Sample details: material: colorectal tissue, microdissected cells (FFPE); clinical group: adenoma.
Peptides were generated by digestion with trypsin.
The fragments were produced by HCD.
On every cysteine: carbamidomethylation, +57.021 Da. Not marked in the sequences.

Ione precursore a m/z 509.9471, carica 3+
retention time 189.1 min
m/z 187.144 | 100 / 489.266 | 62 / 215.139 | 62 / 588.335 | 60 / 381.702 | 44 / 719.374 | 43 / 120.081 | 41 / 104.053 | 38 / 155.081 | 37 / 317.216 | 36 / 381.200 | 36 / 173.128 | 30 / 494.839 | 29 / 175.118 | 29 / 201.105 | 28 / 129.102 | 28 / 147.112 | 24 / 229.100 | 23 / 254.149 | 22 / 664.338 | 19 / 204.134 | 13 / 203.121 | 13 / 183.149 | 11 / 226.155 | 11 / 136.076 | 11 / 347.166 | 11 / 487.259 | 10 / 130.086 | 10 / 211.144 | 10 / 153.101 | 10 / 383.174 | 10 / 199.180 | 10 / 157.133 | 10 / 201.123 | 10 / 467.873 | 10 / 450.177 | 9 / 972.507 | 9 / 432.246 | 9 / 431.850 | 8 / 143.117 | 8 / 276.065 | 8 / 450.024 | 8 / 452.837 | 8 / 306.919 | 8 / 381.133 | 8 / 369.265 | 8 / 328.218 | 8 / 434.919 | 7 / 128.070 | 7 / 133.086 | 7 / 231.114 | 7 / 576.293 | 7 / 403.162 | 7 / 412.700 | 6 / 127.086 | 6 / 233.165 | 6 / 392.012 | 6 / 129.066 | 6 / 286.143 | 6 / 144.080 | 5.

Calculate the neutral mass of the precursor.
Taking the proton mass 1.00728 off the m/z and then multiplying by 3 gives 1526.819 Da.

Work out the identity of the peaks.
147.112 → y1
204.134 → y2
317.216 → y3
432.246 → y4
489.266 → y5
588.335 → y6
719.374 → y7
972.507 → y10
215.139 → b2
328.218 → b3
129.102 → y1-H2O
130.086 → y1-NH3
187.144 → a2
127.086 → int(PG-CO)
155.081 → int(PG)
183.149 → int(LP-CO)
201.105 → int(PM-CO)
203.121 → int(VM-CO)
211.144 → int(LP)
229.100 → int(PM)
231.114 → int(VM)
254.149 → int(PGV)
383.174 → int(PMPG)
403.162 → int(MVGD)
104.053 → imm. M

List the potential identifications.
TLLPMPGVMVGDIGK (99%)